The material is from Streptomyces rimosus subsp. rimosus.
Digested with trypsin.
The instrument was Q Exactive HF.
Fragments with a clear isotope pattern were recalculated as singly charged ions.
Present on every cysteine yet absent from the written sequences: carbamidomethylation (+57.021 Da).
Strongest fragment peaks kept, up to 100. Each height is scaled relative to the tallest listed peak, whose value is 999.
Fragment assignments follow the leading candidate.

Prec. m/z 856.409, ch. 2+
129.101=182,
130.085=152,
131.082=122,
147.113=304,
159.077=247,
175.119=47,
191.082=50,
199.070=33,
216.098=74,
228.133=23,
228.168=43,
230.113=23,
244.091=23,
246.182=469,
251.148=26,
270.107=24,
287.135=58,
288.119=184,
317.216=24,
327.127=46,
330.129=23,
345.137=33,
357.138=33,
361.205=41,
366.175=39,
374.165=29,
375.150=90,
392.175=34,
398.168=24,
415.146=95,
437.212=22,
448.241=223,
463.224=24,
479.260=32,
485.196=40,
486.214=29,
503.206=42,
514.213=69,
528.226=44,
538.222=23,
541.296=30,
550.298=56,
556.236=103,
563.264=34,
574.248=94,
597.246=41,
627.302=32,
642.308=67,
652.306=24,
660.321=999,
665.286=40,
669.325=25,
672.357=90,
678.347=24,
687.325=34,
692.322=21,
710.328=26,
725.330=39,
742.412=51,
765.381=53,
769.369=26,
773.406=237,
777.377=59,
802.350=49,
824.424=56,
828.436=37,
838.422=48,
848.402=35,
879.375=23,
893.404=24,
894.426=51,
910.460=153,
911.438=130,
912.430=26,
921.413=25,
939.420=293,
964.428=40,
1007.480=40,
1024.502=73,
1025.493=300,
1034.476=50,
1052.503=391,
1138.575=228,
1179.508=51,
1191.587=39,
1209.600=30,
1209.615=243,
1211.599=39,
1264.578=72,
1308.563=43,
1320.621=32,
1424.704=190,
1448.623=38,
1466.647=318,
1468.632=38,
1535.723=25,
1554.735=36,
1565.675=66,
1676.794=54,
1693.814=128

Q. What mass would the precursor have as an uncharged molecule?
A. 1710.803 Da, obtained as 2 × (m/z − 1.00728).

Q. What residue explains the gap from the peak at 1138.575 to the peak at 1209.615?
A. Observed 71.040, residue mass 71.037, matched to alanine (A).

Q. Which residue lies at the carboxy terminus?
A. That is lysine (K).

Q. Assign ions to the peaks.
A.
- 147.11: y1
- 246.18: y2
- 361.21: y3
- 448.24: y4
- 563.26: y5
- 660.32: y6
- 773.41: y7
- 910.46: y8
- 1025.49: y9
- 1138.58: y10
- 1209.62: y11
- 1424.70: y13
- 777.38: y14^2+
- 159.08: b2
- 288.12: b3
- 375.15: b4
- 503.21: b5
- 574.25: b6
- 687.33: b7
- 802.35: b8
- 939.42: b9
- 1052.50: b10
- 1264.58: b12
- 1466.65: b14
- 129.10: y1-H2O
- 130.09: y1-NH3
- 642.31: y6-H2O
- 1007.48: y9-H2O
- 1535.72: y14-H2O
- 270.11: b3-H2O
- 357.14: b4-H2O
- 485.20: b5-H2O
- 556.24: b6-H2O
- 921.41: b9-H2O
- 1448.62: b14-H2O
- 131.08: a2
- 1024.50: a10
- 216.10: internal-SQ
- 251.15: internal-HL
- 287.14: internal-SQA
- 366.18: internal-LDH
- 415.15: internal-PDSD
- 437.21: internal-ALDH
- 479.26: internal-LDHL
- 514.21: internal-PDSDV

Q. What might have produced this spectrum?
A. SAESQALDHLPDSDVK
Certainty: 99%
Other contenders: none close

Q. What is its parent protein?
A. RNA polymerase sigma factor (sigR, A0ABY3YZK6), residues 186 to 201.

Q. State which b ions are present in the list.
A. b2, b3, b4, b5, b6, b7, b8, b9, b10, b12 and b14.

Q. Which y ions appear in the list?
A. y1, y2, y3, y4, y5, y6, y7, y8, y9, y10, y11, y13 and y14.

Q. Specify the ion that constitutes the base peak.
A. m/z 660.321 represents y6, namely the last 6 residues (PDSDVK), charge 1+.